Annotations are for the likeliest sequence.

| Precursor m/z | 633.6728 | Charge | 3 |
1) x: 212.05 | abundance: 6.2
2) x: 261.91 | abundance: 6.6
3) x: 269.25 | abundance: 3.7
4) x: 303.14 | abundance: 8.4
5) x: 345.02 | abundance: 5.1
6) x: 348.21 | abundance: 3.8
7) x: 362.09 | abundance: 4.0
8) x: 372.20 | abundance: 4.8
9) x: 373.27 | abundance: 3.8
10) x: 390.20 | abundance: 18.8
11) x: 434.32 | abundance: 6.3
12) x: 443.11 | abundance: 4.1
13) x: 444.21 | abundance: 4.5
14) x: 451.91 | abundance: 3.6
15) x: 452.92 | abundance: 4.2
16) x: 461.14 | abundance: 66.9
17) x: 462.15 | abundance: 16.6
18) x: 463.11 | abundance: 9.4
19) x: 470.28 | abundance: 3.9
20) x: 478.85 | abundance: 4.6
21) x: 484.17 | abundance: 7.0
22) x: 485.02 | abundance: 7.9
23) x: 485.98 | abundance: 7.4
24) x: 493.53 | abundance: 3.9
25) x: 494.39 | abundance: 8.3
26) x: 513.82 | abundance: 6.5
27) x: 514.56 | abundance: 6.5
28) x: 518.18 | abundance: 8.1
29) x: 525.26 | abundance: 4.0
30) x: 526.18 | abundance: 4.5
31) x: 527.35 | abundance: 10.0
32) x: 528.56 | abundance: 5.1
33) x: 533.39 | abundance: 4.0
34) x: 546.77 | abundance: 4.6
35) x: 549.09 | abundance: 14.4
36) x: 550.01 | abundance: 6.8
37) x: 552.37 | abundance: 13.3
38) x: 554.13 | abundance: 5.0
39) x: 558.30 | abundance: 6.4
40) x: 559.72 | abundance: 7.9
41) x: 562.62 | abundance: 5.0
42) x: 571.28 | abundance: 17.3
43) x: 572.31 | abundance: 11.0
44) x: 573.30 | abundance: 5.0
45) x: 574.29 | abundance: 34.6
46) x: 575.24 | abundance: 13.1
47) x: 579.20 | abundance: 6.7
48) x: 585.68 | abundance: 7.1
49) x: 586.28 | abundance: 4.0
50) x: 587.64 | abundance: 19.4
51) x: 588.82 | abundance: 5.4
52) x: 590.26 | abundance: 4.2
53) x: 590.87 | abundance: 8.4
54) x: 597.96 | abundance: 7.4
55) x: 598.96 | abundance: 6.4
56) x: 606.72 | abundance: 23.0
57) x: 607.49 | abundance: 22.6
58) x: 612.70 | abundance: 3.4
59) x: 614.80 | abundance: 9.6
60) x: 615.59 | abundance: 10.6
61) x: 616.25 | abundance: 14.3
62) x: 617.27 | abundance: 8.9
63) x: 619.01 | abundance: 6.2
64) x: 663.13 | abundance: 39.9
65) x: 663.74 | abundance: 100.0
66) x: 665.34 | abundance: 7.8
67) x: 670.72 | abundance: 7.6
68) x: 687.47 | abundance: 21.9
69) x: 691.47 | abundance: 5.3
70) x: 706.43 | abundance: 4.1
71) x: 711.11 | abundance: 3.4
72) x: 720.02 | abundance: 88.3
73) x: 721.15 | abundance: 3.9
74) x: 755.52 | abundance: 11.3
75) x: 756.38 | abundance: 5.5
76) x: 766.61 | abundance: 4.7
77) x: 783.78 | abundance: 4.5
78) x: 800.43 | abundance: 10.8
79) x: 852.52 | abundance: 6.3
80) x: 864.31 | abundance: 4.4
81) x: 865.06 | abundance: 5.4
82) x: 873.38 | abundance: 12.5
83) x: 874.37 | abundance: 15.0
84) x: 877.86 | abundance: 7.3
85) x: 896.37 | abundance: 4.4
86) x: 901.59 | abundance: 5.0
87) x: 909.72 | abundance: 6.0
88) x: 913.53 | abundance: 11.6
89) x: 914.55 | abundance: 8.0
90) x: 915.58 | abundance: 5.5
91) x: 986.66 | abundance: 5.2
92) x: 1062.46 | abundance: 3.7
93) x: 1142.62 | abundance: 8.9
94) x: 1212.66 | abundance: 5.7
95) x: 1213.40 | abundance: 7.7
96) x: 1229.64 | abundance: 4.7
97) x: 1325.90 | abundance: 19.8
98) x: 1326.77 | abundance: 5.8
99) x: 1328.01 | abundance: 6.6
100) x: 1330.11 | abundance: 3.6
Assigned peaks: 390.20 -> y(3) +QDK, 461.14 -> y(4) +A, 574.29 -> y(5) +L, 687.47 -> y(6) +I, 873.38 -> y(8) +DA, 986.66 -> y(9) +L, 865.06 -> y(16)^2+, 527.35 -> b(5), 800.43 -> b(8) +SDA, 913.53 -> b(9) +I, 513.82 -> b(10)^2+ +L, 571.28 -> b(11)^2+ +D, 1212.66 -> b(12) +A, 606.72 -> b(12)^2+, 663.74 -> b(13)^2+ +I, 720.02 -> b(14)^2+ +L, 755.52 -> b(15)^2+ +A, 372.20 -> y(3)-18, 444.21 -> y(4)-17, 462.15 -> y(4) 13C, 575.24 -> y(5) 13C, 914.55 -> b(9) 13C
Candidate peptides: {"VADQISDAILDAILAQDK": "99%"}
PTMs: none | Elemental formula: C82H139N21O30 | Calculated monoisotopic mass: 1897.9997 Da | Precursor mass error: -1.6 ppm | Cleavages seen: 10 of 17 | Observed mass: 1897.997 Da | Order not fixed by the main ion series: V1-A2, D3-I5, S6-A8, Q16-K18

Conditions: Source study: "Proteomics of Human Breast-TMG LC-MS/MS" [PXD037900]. The study characterises the proteome of decellularized normal human breast tissue extracellular matrix and the tissue matrix gel hydrogel derived from it, to check that the hydrogel preserves native matrix proteins, especially collagens. Breast tissue from two mastectomy patients was decellularized, freeze-dried and analysed by LC-MS/MS. These runs cover the decellularized matrix samples. Cleaved with trypsin. Fragmentation by CID. The fragment scans are low resolution (about ±0.5 m/z).